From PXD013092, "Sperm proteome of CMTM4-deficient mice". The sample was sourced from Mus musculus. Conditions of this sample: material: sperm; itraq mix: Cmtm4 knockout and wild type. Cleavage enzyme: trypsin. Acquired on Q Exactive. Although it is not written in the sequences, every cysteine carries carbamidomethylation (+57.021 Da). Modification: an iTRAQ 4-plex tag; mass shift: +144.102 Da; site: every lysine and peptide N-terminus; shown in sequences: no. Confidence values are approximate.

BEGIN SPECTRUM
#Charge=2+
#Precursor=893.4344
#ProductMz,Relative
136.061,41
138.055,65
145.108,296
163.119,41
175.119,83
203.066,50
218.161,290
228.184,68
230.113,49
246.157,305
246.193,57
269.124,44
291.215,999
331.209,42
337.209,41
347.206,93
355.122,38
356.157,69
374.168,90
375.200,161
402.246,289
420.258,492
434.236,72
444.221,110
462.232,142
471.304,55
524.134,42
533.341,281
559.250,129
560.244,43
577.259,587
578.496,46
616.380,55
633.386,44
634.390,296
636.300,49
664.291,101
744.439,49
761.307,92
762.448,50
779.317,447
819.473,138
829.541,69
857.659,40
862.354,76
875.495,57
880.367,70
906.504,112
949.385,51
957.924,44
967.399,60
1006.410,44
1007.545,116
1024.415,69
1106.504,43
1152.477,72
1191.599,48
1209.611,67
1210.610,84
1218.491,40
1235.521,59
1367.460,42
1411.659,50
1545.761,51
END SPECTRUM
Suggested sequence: TESDSDTSGQTLEK - firm, 99%
Modifications: only the fixed ones | Formula: C66[13C]6H120N18[15N]2O32 | Theoretical neutral mass: 1784.8520 Da | Cleavages seen: 13 of 13 | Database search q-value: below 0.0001 | Neutral mass: 1784.854 Da
Peaks accounted for:
y1 291.22
b4 577.26
y2 420.26
b6 779.32
b1 246.16
cleaved tag 145.11
y4 634.39
a1 218.16
y2-H2O 402.25
y3 533.34
b2 375.20
b3 462.23
y6 819.47
b4-H2O 559.25
y8 1007.55
y7 906.50
b3-H2O 444.22
b5 664.29
a2 347.21
b6-H2O 761.31
int TSGQ 374.17
y10 isotope 1210.61
b7-H2O 862.35
b10 1152.48
a3 434.24
b7 880.37
b9 1024.42
y10 1209.61
b8 967.40
b11-H2O 1235.52
y4-H2O 616.38
b8-H2O 949.39
y12 1411.66
y5 762.45
int SD 203.07
y5-H2O 744.44
int QT 230.11
a5 636.30
y10-H2O 1191.60
b9-H2O 1006.41